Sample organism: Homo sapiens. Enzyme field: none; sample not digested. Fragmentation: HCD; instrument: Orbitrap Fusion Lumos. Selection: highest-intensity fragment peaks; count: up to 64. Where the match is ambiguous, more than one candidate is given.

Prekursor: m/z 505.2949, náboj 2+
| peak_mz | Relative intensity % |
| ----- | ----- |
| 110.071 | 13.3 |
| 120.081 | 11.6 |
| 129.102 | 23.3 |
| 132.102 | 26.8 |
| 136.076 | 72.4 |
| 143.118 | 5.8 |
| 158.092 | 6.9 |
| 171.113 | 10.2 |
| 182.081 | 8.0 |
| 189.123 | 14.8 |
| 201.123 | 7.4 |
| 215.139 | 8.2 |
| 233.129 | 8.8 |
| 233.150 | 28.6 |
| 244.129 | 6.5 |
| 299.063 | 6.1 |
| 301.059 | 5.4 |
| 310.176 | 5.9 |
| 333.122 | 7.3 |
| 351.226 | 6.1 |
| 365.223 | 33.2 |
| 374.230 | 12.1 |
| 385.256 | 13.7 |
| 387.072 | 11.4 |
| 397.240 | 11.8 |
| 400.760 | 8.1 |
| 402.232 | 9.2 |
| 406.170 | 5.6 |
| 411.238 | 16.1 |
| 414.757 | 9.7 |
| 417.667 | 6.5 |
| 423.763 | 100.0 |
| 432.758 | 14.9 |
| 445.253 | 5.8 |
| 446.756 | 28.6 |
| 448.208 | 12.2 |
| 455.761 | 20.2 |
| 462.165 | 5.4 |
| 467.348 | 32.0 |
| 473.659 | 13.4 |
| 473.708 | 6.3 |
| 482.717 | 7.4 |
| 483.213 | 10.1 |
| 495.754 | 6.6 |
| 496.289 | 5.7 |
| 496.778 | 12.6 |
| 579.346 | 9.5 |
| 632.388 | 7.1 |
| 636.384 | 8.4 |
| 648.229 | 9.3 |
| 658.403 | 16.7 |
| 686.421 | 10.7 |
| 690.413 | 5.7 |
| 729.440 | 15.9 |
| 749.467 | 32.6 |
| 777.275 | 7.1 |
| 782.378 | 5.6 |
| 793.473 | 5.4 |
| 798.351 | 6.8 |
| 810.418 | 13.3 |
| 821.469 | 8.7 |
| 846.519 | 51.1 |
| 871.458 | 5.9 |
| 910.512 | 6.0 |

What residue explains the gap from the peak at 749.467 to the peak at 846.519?
The gap is 97.052, which matches proline (P), residue mass 97.053.

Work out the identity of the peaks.
189.123 y2 +AV | 636.384 y5 +RKY | 749.467 y6 +L | 846.519 y7 +P | 423.763 y7(2+) | 658.403 b5 | 821.469 b6 +Y | 411.238 b6(2+) | 446.756 b7(2+) +A | 171.113 y2-H2O | 402.232 b6-H2O(2+) | 233.129 a2 | 793.473 a6 | 496.289 p-H2O(2+) | 496.778 p-NH3(2+) | 729.440 PLRKYA internal | 136.076 imm(Y)

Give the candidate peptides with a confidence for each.
YPLRKYAV - 99%